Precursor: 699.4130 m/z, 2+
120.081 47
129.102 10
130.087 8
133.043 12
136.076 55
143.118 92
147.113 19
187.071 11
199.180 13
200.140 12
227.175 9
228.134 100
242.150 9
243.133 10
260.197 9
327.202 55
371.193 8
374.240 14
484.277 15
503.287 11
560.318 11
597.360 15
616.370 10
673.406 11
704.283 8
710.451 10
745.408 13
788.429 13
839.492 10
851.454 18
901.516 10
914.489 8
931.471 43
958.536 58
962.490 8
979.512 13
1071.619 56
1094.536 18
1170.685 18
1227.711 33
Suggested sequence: [Carbamidomethyl]-IGVIGLDLWQVK
Confidence: medium, 65%
Close rivals: [Carbamidomethyl]-IGVLGLDLWQVK (very low, 20%)
The I/L forms fit the peaks equally well.
Fragment assignments (first sequence): 129.102: y1-H2O; 130.087: y1-NH3; 143.118: a1; 147.113: y1; 200.140: a2; 228.134: b2; 327.202: b3; 374.240: y3; 560.318: y4; 673.406: y5; 788.429: y6; 901.516: y7; 958.536: y8; 1071.619: y9; 1170.685: y10; 1227.711: y11

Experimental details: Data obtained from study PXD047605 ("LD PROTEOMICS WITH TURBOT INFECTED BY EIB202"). The sample was sourced from Scophthalmus maximus. Experimental condition: material: liver lipid droplets; time: 48 hours post-injection; treatment: PBS injection (control). The digest was prepared with trypsin. The mass spectrometer used was Q Exactive HF, with HCD as the fragmentation method.